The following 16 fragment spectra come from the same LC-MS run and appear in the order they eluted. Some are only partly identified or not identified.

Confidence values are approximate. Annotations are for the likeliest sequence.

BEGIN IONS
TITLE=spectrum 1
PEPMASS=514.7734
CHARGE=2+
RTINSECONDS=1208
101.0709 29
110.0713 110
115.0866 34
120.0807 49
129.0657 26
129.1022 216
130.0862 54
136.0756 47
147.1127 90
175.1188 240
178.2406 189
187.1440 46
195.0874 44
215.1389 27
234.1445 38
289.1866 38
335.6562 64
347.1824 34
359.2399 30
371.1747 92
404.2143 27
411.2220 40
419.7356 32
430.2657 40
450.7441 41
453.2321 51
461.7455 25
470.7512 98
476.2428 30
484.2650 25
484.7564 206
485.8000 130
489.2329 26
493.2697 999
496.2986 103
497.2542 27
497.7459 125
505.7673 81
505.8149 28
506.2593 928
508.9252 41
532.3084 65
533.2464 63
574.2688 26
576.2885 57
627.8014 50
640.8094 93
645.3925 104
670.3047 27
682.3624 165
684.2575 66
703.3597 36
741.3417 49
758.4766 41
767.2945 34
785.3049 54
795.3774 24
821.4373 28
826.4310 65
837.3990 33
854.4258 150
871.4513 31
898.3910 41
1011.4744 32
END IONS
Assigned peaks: imm(H) 110.0713 | imm(F) 120.0807 | y1 175.1188 | b5²⁺ 335.6562 | b2 347.1824 | y3 359.2399 | b6²⁺ 371.1747 | y7-NH3²⁺ 411.2220 | y7²⁺ 419.7356 | y4 496.2986 | prec-H2O²⁺ 505.7673 | prec-NH3²⁺ 506.2593 | b4 533.2464 | b5 670.3047 | y6 682.3624 | b6 741.3417 | y7-NH3 821.4373 | a7 826.4310 | b7-NH3 837.3990 | b7 854.4258
Best hit: [+43.0058]-FRGEHALR
Estimated confidence: 0.80

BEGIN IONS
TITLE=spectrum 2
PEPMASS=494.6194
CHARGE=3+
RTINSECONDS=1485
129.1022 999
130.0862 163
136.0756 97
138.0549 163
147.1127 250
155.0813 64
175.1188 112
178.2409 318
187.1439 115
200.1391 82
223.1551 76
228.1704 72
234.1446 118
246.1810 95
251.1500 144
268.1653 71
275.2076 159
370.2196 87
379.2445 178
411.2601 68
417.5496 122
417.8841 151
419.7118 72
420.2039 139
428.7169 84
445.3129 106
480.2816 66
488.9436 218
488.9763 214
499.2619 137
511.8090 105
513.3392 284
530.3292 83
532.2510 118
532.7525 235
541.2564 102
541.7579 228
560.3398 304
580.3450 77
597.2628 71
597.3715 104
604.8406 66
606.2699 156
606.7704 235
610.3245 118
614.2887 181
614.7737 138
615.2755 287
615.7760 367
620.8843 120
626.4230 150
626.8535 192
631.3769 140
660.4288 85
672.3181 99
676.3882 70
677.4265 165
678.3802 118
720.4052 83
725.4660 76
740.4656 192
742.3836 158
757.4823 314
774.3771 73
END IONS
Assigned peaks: y1-H2O 129.1022 | y1-NH3 130.0862 | y1 147.1127 | y2-H2O 228.1704 | y2 246.1810 | internal-IGP 268.1653 | b3 370.2196 | b7-H2O²⁺ 419.7118 | b7-NH3²⁺ 420.2039 | b7²⁺ 428.7169 | prec-NH3³⁺ 488.9436 | b4 499.2619 | y5 513.3392 | b5-NH3 597.2628 | b11-NH3²⁺ 610.3245 | b5 614.2887 | y6 626.4230 | y7 740.4656 | b6 742.3836
Best hit: [+43.0058]-RAVEDKNIGPLVK
Estimated confidence: 0.85

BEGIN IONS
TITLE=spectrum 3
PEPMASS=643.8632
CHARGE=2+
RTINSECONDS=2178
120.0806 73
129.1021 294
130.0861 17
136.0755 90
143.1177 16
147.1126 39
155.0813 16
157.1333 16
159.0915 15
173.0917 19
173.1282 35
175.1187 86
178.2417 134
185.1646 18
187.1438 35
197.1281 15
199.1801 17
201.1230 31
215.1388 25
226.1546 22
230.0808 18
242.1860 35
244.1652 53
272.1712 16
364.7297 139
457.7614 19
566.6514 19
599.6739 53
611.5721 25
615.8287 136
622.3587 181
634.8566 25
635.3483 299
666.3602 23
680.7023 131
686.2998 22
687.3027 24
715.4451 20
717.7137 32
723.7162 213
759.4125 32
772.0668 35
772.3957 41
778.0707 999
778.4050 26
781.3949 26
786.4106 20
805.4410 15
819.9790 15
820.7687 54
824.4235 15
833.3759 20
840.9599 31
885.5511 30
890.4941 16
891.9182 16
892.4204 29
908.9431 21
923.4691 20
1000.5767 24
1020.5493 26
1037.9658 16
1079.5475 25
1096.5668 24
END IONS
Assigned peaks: y1 175.1187 | prec-H2O²⁺ 634.8566 | prec-NH3²⁺ 635.3483 | y6 715.4451 | b7 786.4106 | y8 885.5511 | y9 1000.5767
Best hit: [+43.0058]-SRDGLLTVNLR
Estimated confidence: 0.35

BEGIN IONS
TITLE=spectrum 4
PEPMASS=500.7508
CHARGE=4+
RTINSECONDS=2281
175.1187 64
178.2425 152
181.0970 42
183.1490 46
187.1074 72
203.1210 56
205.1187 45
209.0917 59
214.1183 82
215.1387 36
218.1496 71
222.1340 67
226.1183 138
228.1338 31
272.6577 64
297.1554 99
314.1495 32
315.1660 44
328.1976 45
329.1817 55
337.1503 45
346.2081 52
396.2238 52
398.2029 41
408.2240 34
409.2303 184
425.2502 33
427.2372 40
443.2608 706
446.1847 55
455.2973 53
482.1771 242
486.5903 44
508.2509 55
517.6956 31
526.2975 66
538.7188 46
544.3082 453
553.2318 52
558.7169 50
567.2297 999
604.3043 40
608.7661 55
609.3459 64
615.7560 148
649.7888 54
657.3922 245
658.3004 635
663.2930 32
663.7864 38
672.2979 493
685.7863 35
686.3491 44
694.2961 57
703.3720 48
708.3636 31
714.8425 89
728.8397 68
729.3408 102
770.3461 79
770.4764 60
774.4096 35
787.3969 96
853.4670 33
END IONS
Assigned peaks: b2 214.1183 | y2 218.1496 | y4²⁺ 222.1340 | internal-PGA 226.1183 | y5²⁺ 272.6577 | internal-PQA 297.1554 | y3-H2O 328.1976 | y3-NH3 329.1817 | y3 346.2081 | internal-TPQA 398.2029 | y4-H2O 425.2502 | y4 443.2608 | y5-H2O 526.2975 | y5 544.3082 | y6 657.3922 | y14²⁺ 708.3636 | y7 770.4764
Best hit: VNAGDQPGADLGPLITPQAK with a potassium ion in place of a proton (+37.956 Da) (unlocalised)
Estimated confidence: 0.40

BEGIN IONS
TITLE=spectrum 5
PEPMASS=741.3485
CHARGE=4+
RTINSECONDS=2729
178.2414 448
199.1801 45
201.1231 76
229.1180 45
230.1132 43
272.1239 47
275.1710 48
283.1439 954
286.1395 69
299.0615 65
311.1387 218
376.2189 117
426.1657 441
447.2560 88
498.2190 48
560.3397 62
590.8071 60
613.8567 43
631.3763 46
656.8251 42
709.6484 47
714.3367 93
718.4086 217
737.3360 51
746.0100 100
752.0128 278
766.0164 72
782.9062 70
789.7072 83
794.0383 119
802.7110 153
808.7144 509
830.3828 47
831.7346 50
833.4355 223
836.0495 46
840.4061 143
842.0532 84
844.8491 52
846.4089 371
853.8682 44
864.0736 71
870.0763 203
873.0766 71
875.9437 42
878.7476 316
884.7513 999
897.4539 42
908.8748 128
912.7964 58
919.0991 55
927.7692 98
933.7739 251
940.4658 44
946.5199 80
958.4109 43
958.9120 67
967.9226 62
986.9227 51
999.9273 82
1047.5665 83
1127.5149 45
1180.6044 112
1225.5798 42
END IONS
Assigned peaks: internal-VT 201.1231 | internal-DL 229.1180 | internal-QT 230.1132 | y2 275.1710 | a2 283.1439 | internal-DLG 286.1395 | b2 311.1387 | y3 376.2189 | b3 426.1657 | y4 447.2560 | y5 560.3397 | y6 631.3763 | y13²⁺ 714.3367 | y7 718.4086 | y20³⁺ 752.0128 | y21³⁺ 789.7072 | y22³⁺ 808.7144 | y8 833.4355 | b14²⁺ 844.8491 | y23³⁺ 846.4089 | y24³⁺ 884.7513 | b15²⁺ 908.8748 | y25³⁺ 933.7739 | y9 946.5199 | b16²⁺ 958.4109 | b16²⁺ isotope 958.9120 | b17-H2O²⁺ 999.9273 | y10 1047.5665 | y20²⁺ 1127.5149
Best hit: YFDLGLPNRDQTDDQVTIDSALATQK + a calcium ion in place of two protons (+37.947 Da) (site open)
Estimated confidence: 0.90

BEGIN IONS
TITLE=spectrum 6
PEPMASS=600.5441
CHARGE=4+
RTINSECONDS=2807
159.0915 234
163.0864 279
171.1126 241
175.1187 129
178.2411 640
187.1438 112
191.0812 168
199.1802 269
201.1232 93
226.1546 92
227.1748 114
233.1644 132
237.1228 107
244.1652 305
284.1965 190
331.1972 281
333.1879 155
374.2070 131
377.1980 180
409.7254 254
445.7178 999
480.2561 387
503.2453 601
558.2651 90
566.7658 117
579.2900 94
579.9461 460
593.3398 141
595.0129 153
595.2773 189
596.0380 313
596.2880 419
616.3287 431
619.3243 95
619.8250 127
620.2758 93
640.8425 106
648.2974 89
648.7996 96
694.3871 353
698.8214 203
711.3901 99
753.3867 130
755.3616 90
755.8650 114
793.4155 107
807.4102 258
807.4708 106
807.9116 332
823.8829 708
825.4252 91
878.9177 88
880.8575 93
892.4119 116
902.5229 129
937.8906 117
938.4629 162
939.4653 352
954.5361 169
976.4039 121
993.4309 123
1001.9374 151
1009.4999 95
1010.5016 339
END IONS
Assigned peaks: b2 171.1126 | y2-H2O 226.1546 | y2 244.1652 | b3 284.1965 | y3 331.1972 | y7²⁺ 377.1980 | y5 503.2453 | y10²⁺ 566.7658 | prec-H2O⁴⁺ 596.0380 | prec-NH3⁴⁺ 596.2880 | y6 616.3287 | y16³⁺ 620.2758 | y11²⁺ 648.2974 | y11²⁺ isotope 648.7996 | y12²⁺ 698.8214 | y7 753.3867 | y13²⁺ 755.3616 | y13²⁺ isotope 755.8650 | b16²⁺ 892.4119 | y18-NH3²⁺ 993.4309 | y18²⁺ 1001.9374
Best hit: VALIGSPVDLTYTYDHLGDSPK plus a potassium ion in place of a proton (+37.956 Da), site not determined
Estimated confidence: 0.90

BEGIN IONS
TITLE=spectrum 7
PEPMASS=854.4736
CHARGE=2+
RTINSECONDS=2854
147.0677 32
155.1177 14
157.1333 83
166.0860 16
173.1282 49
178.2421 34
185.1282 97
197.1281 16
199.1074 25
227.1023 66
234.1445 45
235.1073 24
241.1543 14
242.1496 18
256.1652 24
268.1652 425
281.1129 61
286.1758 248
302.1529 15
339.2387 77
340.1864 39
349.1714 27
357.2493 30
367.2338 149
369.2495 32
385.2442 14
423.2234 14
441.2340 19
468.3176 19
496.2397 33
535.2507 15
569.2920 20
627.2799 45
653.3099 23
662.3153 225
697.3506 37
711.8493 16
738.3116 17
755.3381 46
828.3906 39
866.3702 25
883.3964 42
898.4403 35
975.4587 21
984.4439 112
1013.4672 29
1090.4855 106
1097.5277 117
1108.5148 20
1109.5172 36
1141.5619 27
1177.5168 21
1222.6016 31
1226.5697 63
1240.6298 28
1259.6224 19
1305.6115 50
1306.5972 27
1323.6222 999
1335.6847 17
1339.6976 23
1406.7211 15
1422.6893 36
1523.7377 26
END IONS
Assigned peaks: b2 256.1652 | b3 369.2495 | b4 468.3176 | y8 898.4403 | y9 1013.4672 | y10 1141.5619 | y11 1240.6298 | y12 1339.6976
Best hit: [+43.0058]-VIIVVKDGPGFYTTR
Estimated confidence: 0.40

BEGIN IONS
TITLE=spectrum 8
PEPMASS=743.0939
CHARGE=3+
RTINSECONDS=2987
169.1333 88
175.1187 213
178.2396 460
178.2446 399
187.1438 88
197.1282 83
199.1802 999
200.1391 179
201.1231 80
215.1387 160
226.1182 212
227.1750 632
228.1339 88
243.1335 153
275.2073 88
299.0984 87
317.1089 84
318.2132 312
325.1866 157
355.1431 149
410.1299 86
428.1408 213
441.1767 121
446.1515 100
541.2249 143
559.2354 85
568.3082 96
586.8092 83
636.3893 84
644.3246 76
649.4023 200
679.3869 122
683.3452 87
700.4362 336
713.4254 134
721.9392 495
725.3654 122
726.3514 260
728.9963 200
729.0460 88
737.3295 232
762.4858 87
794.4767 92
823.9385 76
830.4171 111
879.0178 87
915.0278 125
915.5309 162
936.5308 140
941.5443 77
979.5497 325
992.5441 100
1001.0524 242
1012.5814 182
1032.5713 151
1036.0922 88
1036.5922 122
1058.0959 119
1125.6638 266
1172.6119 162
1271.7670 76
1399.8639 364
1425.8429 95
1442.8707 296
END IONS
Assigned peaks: a2 199.1802 | b2 227.1750 | internal-DNS-H2O 299.0984 | internal-DNS 317.1089 | y2 318.2132 | internal-PQV 325.1866 | internal-EDNS 446.1515 | internal-PQVKD 568.3082 | y5 649.4023 | y12-NH3²⁺ 713.4254 | y12²⁺ 721.9392 | y6 762.4858 | y15²⁺ 879.0178 | y16²⁺ 936.5308 | y17-NH3²⁺ 992.5441 | y17²⁺ 1001.0524 | y12-NH3 1425.8429 | y12 1442.8707
Best hit: ILEDNSIPQVKDIIFAIKK[+43.0058]
Estimated confidence: 0.20
Also possible: ILEDNSIPQVKDIIFAIK[+43.0058]K 0.15

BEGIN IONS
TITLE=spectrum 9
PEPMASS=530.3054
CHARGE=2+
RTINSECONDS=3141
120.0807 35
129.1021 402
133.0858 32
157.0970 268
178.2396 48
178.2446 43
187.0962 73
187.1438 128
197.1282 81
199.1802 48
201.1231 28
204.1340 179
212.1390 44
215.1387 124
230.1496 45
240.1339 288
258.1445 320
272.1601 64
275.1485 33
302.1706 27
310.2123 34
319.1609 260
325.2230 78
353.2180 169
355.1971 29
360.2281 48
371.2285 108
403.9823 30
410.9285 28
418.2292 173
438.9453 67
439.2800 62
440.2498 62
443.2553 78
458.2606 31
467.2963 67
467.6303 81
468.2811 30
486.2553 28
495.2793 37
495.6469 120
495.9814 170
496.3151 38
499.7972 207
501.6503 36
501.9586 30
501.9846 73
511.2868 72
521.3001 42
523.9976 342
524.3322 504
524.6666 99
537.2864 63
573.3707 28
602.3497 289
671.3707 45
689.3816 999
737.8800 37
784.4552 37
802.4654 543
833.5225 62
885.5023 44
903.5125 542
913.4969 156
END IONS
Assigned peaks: a1 129.1021 | b1 157.0970 | internal-TL-CO 187.1438 | internal-TL-H2O 197.1282 | internal-LS 201.1231 | y2 204.1340 | internal-TL 215.1387 | a2 230.1496 | b2-H2O 240.1339 | b2 258.1445 | internal-LSA 272.1601 | internal-TLS 302.1706 | y3 319.1609 | b3-H2O 353.2180 | b3 371.2285 | y4 418.2292 | b4-H2O 440.2498 | y9-H2O²⁺ 443.2553 | b4 458.2606 | b5-H2O 511.2868 | prec-H2O²⁺ 521.3001 | y6 602.3497 | y7-H2O 671.3707 | y7 689.3816 | y8-H2O 784.4552 | y8 802.4654 | y9-H2O 885.5023 | y9 903.5125 | b9 913.4969
Best hit: [+43.0058]-LTLSALVDGK
Estimated confidence: 0.85

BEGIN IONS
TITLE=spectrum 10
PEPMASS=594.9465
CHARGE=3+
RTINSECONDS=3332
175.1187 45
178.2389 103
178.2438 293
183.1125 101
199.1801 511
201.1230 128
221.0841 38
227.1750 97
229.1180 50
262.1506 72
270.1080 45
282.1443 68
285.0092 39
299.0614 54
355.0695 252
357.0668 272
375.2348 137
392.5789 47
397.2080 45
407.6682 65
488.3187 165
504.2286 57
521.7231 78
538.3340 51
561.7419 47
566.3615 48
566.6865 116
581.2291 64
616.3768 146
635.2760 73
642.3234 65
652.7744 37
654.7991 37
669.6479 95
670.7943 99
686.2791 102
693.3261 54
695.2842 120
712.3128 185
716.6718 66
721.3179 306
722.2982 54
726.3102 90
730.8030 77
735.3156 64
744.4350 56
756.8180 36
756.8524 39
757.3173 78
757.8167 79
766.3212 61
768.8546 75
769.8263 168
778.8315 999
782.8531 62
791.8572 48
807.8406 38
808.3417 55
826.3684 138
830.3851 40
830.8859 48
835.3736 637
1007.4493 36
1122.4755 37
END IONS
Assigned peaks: a2 199.1801 | internal-LD-CO 201.1230 | b2 227.1750 | internal-LD 229.1180 | y8²⁺ 504.2286 | y9²⁺ 561.7419 | y10²⁺ 635.2760 | y5 642.3234 | y11²⁺ 670.7943 | y12-H2O²⁺ 712.3128 | y12²⁺ 721.3179 | b13-H2O²⁺ 756.8524 | y13-H2O²⁺ 769.8263 | y13²⁺ 778.8315 | y14-H2O²⁺ 826.3684 | b14-H2O²⁺ 830.3851 | b14-NH3²⁺ 830.8859 | y14²⁺ 835.3736 | y8 1007.4493 | y9 1122.4755
Best hit: LLDTAFDLDVFKNFS and a calcium ion in place of two protons (+37.947 Da), position not fixed by the fragments
Estimated confidence: 0.90

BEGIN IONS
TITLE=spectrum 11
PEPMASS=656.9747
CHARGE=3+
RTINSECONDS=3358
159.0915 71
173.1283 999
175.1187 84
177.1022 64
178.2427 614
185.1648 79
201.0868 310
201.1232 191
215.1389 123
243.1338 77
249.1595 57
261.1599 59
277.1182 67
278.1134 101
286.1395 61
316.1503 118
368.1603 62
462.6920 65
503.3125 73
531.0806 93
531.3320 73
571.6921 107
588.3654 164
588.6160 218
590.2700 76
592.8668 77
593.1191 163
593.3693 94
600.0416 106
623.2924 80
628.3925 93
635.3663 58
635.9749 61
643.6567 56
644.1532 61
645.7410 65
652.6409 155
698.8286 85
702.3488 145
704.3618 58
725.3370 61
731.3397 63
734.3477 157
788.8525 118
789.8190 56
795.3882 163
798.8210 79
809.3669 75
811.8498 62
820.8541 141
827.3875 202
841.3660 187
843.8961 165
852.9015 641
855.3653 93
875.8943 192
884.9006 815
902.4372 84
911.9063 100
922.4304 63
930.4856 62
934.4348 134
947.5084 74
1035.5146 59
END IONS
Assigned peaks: none made
Best hit: no reliable match

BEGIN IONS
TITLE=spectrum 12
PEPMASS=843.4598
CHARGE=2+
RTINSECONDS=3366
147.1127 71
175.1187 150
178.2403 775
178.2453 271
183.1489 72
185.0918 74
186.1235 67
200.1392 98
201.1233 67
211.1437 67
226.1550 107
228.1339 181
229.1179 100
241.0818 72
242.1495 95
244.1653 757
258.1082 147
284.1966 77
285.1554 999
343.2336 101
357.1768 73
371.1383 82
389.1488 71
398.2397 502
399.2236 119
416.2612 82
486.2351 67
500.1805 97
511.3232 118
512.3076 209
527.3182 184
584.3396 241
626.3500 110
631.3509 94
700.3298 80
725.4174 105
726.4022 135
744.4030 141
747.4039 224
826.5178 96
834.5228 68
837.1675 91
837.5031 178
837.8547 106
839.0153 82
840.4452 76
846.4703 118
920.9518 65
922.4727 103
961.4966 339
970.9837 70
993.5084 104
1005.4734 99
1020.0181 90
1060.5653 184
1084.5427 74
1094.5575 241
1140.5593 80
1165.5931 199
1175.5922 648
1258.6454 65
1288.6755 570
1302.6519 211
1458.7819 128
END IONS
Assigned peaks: y1 147.1127 | internal-PS 185.0918 | a2 200.1392 | internal-LD-CO 201.1233 | y2-H2O 226.1550 | b2 228.1339 | internal-LD 229.1179 | y2 244.1653 | internal-IGL 284.1966 | b3 285.1554 | y3 343.2336 | b4 398.2397 | internal-GLLD 399.2236 | b5 511.3232 | y5 527.3182 | y6 584.3396 | b6 626.3500 | b7 725.4174 | y7 747.4039 | b8 840.4452 | y8 846.4703 | y9 961.4966 | y10 1060.5653 | y11 1175.5922 | y12 1288.6755 | y14 1458.7819
Best hit: [+43.0058]-AIGLLDVDVYGPSVPK
Estimated confidence: 0.85

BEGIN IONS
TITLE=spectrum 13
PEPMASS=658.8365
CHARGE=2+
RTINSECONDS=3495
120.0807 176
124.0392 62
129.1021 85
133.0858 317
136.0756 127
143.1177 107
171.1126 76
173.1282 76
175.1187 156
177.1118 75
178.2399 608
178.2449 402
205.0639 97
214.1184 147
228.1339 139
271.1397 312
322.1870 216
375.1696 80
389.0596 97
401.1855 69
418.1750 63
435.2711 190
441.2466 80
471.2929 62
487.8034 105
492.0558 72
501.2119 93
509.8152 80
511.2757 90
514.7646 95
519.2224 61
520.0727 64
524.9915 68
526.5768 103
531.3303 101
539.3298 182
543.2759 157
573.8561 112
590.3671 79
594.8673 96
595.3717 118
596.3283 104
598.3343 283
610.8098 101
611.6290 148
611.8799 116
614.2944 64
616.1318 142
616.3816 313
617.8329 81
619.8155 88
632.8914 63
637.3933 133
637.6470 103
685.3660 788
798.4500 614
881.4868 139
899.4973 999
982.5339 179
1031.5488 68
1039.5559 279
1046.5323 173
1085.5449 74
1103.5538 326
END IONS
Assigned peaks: imm(F) 120.0807 | imm(Y) 136.0756 | internal-LG-CO 143.1177 | internal-LG 171.1126 | y1 175.1187 | internal-GM[+15.9949] 205.0639 | b2 214.1184 | b3 271.1397 | y2 322.1870 | b4 418.1750 | y3 435.2711 | y7-H2O²⁺ 441.2466 | b5-H2O 501.2119 | y8-H2O²⁺ 514.7646 | b5 519.2224 | y9-H2O²⁺ 543.2759 | y4 598.3343 | b6-H2O 614.2944 | y5 685.3660 | y6 798.4500 | y7-H2O 881.4868 | y7 899.4973 | y8-CH4SO 982.5339 | y9-CH4SO 1039.5559 | y8 1046.5323 | y9-H2O 1085.5449 | y9 1103.5538
Best hit: [+43.0058]-GLGM[+15.9949]TLSYLFR
Estimated confidence: 0.85

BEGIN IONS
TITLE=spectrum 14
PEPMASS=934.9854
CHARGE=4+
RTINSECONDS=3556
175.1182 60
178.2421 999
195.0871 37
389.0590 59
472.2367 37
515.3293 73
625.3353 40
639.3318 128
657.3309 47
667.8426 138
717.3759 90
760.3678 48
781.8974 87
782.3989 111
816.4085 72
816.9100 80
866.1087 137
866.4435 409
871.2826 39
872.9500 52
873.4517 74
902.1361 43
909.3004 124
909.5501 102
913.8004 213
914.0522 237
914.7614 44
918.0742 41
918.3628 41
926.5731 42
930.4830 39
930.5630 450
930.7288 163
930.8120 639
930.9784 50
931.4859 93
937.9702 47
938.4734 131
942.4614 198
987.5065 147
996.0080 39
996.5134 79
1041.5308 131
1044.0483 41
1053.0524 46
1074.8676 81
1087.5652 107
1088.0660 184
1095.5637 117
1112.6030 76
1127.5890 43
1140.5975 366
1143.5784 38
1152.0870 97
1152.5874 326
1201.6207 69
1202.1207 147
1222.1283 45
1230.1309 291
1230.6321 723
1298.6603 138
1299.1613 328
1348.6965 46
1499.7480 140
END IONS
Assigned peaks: y1 175.1182 | y4 515.3293 | b12²⁺ 639.3318 | b6 657.3309 | b13²⁺ 667.8426 | b14²⁺ 717.3759 | y12²⁺ 760.3678 | b15²⁺ 781.8974 | b15²⁺ isotope 782.3989 | b16-H2O²⁺ 816.4085 | y13²⁺ 816.9100 | y22³⁺ 866.1087 | y22³⁺ isotope 866.4435 | b17-H2O²⁺ 872.9500 | y14²⁺ 873.4517 | prec-NH3⁴⁺ 930.4830 | prec-NH3⁴⁺ isotope 930.7288 | prec-NH3⁴⁺ 2nd isotope 930.9784 | b18²⁺ 931.4859 | y15²⁺ 937.9702 | y15²⁺ isotope 938.4734 | b9 942.4614 | y16²⁺ 987.5065 | b19²⁺ 996.0080 | b19²⁺ isotope 996.5134 | b10 1041.5308 | y17²⁺ 1044.0483 | y18²⁺ 1087.5652 | y18²⁺ isotope 1088.0660 | a11 1112.6030 | b11 1140.5975 | y19-NH3²⁺ 1143.5784 | y19²⁺ 1152.0870 | y19²⁺ isotope 1152.5874 | y20²⁺ 1201.6207 | y20²⁺ isotope 1202.1207 | b23-NH3²⁺ 1222.1283 | y21²⁺ 1230.1309 | y21²⁺ isotope 1230.6321 | y22²⁺ 1298.6603 | y22²⁺ isotope 1299.1613
Best hit: SRDVAQLGDVVHGVESLVELLGWTEEMRDLVQR picked at isotope +1
Estimated confidence: 0.99

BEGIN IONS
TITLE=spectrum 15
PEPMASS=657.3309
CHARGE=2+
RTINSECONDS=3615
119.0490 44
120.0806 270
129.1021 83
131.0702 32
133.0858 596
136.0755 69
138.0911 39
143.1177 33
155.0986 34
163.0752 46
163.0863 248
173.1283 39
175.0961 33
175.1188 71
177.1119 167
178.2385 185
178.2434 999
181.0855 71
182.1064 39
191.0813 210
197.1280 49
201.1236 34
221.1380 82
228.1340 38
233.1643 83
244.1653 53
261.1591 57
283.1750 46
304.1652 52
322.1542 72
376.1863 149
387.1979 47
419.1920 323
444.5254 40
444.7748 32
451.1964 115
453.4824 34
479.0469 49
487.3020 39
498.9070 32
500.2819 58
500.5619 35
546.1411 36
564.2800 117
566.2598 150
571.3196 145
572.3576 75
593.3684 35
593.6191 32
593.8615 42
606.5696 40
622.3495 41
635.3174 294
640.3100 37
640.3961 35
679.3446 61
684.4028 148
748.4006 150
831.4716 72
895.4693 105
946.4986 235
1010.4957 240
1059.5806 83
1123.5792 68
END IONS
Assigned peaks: imm(F) 120.0806 | a1 163.0863 | y1 175.1188 | b1 191.0813 | b2 304.1652 | y2 322.1542 | internal-IDF 376.1863 | y3-CH4SO 387.1979 | b3 419.1920 | y3 451.1964 | y4-CH4SO 500.2819 | y4 564.2800 | b4 566.2598 | y5-CH4SO 571.3196 | y5 635.3174 | b5 679.3446 | y6-CH4SO 684.4028 | y6 748.4006 | y7-CH4SO 831.4716 | y7 895.4693 | y8-CH4SO 946.4986 | y8 1010.4957 | y9-CH4SO 1059.5806 | y9 1123.5792
Best hit: [+43.0058]-FIDFLAIEM[+15.9949]R
Estimated confidence: 0.90

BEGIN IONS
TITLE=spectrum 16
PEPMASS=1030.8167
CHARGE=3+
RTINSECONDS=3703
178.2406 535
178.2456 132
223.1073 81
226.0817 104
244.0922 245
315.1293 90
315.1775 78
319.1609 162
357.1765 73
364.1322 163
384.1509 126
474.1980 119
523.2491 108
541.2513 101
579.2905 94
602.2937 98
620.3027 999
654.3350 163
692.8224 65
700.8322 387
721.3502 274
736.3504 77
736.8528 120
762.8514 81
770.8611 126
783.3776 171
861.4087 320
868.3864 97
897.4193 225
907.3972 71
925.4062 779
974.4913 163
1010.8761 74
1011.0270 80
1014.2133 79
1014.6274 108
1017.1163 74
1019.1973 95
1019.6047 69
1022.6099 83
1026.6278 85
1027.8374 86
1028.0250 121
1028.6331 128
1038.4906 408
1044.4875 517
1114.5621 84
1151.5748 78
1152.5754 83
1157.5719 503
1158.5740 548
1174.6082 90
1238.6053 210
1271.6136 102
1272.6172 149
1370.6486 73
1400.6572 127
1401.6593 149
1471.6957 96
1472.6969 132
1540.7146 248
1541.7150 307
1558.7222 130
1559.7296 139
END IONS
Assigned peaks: internal-EN-H2O 226.0817 | internal-EN 244.0922 | internal-NEA 315.1293 | y3 319.1609 | internal-IEN 357.1765 | internal-PGFGD 474.1980 | y5 523.2491 | b5 541.2513 | b10²⁺ 579.2905 | y6-H2O 602.2937 | y6 620.3027 | b6 654.3350 | b12²⁺ 700.8322 | y7 721.3502 | b13²⁺ 736.3504 | b13²⁺ isotope 736.8528 | b14-H2O²⁺ 770.8611 | b7 783.3776 | y9-CH4SO 861.4087 | y8 868.3864 | b8 897.4193 | y9-H2O 907.3972 | y9 925.4062 | y10-CH4SO 974.4913 | y10 1038.4906 | b9 1044.4875 | y11 1151.5748 | y11 isotope 1152.5754 | b10 1157.5719 | b10 isotope 1158.5740 | y12-CH4SO 1174.6082 | y12 1238.6053 | b11 1271.6136 | b11 isotope 1272.6172 | b12 1400.6572 | b12 isotope 1401.6593 | b13 1471.6957 | b13 isotope 1472.6969 | b14-H2O 1540.7146 | b14-H2O isotope 1541.7150 | b14 1558.7222 | b14 isotope 1559.7296
Best hit: [+43.0058]-GVFHGIENFINEASYMSILGM[+15.9949]TPGFGDK
Estimated confidence: 0.35

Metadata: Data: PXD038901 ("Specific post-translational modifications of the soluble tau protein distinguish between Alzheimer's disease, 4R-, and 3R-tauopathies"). The sample under study is from Homo sapiens. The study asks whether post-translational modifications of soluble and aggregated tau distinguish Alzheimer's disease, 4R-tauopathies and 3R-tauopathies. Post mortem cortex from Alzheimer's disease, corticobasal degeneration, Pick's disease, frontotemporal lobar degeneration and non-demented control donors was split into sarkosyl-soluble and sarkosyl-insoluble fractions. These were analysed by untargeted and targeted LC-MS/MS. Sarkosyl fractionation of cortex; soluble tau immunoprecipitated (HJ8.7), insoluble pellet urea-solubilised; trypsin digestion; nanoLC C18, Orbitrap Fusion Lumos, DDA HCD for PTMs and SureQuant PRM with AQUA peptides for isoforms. Sample details: material: post mortem brain cortex. Enzyme: trypsin. Run on Orbitrap Fusion Lumos, fragmented with HCD.